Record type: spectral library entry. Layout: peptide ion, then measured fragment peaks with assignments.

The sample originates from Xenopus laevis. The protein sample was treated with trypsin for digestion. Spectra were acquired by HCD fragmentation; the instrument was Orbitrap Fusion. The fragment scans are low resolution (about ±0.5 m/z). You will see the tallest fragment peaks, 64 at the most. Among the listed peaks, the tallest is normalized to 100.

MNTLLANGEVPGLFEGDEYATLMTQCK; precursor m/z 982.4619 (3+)
120.16 = 26 <immonium F>; 129.12 = 39 <y1-H2O>; 133.16 = 18; 136.03 = 30 <immonium Y>;
155.07 = 31; 173.11 = 20; 215.10 = 17; 240.18 = 25 <y4++>;
250.22 = 27 <y2>; 268.16 = 44; 277.10 = 17; 329.15 = 27 <b3-H2O>;
347.17 = 32 <b3>; 361.22 = 19 <y3-NH3>; 378.21 = 17 <y3>; 387.29 = 16;
399.21 = 16; 415.27 = 21; 442.15 = 22 <b4-H2O>; 443.12 = 17;
460.22 = 20 <b4>; 479.18 = 66 <y4>; 480.18 = 19 <y4 M+1>; 513.17 = 17;
514.26 = 15; 516.25 = 15; 544.15 = 29; 545.27 = 17;
601.24 = 17; 610.29 = 60 <y5>; 611.25 = 26 <y5 M+1>; 645.27 = 16;
716.29 = 37; 717.32 = 16; 723.34 = 30 <y6>; 724.25 = 19;
741.27 = 18 <b7-NH3>; 824.40 = 62 <y7>; 825.39 = 35 <y7 M+1>; 845.40 = 31;
895.34 = 92 <y8>; 896.42 = 48 <y8 M+1>; 897.44 = 16; 927.54 = 33;
944.42 = 33 <b9 or b18++>; 952.15 = 100 <y17++>; 952.88 = 30; 1009.47 = 27;
1026.47 = 24 <b10-NH3 or b19++>; 1043.54 = 25 <b10>; 1044.46 = 23; 1058.46 = 42 <y9>;
1059.50 = 30 <y9 M+1>; 1162.27 = 17; 1187.57 = 26 <y10>; 1293.67 = 16 <b13-NH3>;
1302.50 = 16 <y11>; 1359.56 = 43 <y12>; 1360.51 = 50; 1361.50 = 20;
1471.71 = 15; 1488.58 = 30 <y13>; 1489.65 = 23 <y13 M+1>; 1636.63 = 19
ID confidence: 99%

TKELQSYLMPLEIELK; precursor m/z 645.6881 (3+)
120.24 = 17; 129.09 = 41 <y1-H2O>; 136.12 = 45 <immonium Y>; 173.07 = 18;
183.12 = 21; 199.10 = 21; 211.11 = 14; 227.14 = 11;
243.05 = 12 <y2-NH3>; 249.07 = 18; 260.19 = 18 <y2>; 261.13 = 15;
340.03 = 33; 341.18 = 13; 371.23 = 13 <y3-H2O>; 372.18 = 15;
389.17 = 15 <y3>; 398.95 = 15; 415.04 = 13; 421.38 = 69 <y7++>;
453.27 = 18; 469.34 = 14; 485.37 = 15; 491.44 = 13;
502.26 = 17 <y4>; 506.62 = 15; 530.21 = 17; 582.30 = 30 <b5-H2O>;
583.19 = 16; 594.51 = 37; 617.20 = 24; 618.20 = 17;
631.32 = 33 <y5>; 638.43 = 20; 703.23 = 21; 735.27 = 13;
736.45 = 13; 744.28 = 22 <y6>; 745.47 = 16; 797.98 = 12;
833.34 = 15 <b7-NH3>; 841.42 = 100 <y7>; 842.42 = 66 <y7 M+1>; 843.30 = 17;
850.31 = 32 <b7>; 851.35 = 17 <b7 M+1>; 908.52 = 12 <y15-H2O++>; 946.51 = 10;
963.38 = 30 <b8>; 964.41 = 21 <b8 M+1>; 972.46 = 14 <y8>; 973.42 = 20;
1011.52 = 7; 1030.27 = 7; 1085.71 = 7 <y9>; 1090.38 = 15;
1091.53 = 18; 1095.61 = 8; 1109.54 = 12; 1110.53 = 10;
1111.59 = 17; 1123.84 = 4; 1177.40 = 4; 1316.64 = 4
ID confidence: 99%

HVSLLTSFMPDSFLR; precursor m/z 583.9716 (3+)
120.18 = 24 <immonium F>; 121.10 = 4; 136.05 = 5; 143.08 = 4;
175.00 = 11 <y1>; 185.15 = 6; 207.07 = 4; 209.23 = 4;
213.09 = 6; 229.02 = 10; 235.24 = 6; 237.17 = 11 <b2>;
300.15 = 5; 317.31 = 6; 324.21 = 4 <b3>; 351.79 = 18;
360.40 = 7; 367.72 = 34 <y6++>; 411.15 = 3; 419.13 = 7 <b4-H2O>;
425.30 = 3; 435.13 = 2 <y3>; 437.20 = 10 <b4>; 438.08 = 4;
522.23 = 39 <y4>; 523.24 = 11 <y4 M+1>; 550.24 = 13 <b5 or y9++>; 551.24 = 4;
633.35 = 9 <b6-H2O>; 634.43 = 4 <b6-H2O M+1>; 637.26 = 16 <y5>; 638.33 = 6 <y5 M+1>;
651.37 = 5 <b6>; 677.38 = 9; 702.33 = 14; 720.40 = 23 <b7-H2O>;
734.32 = 100 <y6>; 735.31 = 38 <y6 M+1>; 736.36 = 9; 738.39 = 13 <b7>;
824.55 = 14; 825.58 = 6; 865.46 = 11 <y7>; 867.49 = 12 <b8-H2O>;
868.54 = 5 <b8-H2O M+1>; 885.39 = 10 <b8>; 903.97 = 1; 905.42 = 3;
906.44 = 1; 937.56 = 4; 938.55 = 2; 967.03 = 2;
1012.48 = 3 <y8>; 1013.39 = 1 <y8 M+1>; 1016.49 = 2 <b9>; 1061.67 = 1;
1099.55 = 4 <y9>; 1100.47 = 2 <y9 M+1>
ID confidence: 99%